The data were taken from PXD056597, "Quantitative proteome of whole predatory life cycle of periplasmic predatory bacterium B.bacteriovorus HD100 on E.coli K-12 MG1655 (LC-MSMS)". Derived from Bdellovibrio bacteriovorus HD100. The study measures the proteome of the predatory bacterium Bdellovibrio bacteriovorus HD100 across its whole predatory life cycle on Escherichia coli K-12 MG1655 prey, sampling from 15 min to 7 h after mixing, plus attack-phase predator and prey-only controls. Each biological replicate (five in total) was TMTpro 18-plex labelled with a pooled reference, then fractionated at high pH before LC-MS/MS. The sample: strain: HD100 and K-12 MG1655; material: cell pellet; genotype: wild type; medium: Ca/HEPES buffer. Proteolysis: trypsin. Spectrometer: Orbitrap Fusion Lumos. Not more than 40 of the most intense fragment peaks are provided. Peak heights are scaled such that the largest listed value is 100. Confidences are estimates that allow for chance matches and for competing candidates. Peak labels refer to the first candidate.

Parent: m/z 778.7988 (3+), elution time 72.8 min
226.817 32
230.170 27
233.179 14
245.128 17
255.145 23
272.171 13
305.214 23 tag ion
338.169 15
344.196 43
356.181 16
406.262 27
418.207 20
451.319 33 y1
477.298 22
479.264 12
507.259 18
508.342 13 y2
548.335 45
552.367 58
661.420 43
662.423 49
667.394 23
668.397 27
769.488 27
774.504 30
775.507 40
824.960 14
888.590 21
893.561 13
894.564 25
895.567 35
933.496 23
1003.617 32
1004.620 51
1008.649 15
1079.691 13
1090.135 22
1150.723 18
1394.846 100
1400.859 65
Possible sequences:
1. (+304.21)-YIASIEALNK(+304.21)DGK(+304.21): 60%
Likely interfering peptide: (+304.21)-TAAILLDTK(+304.21) (2+), giving 477.298 -> b2, 548.335 -> b3, 552.367 -> y2, 661.420 -> b4, 667.394 -> y3, 774.504 -> b5, 893.561 -> y5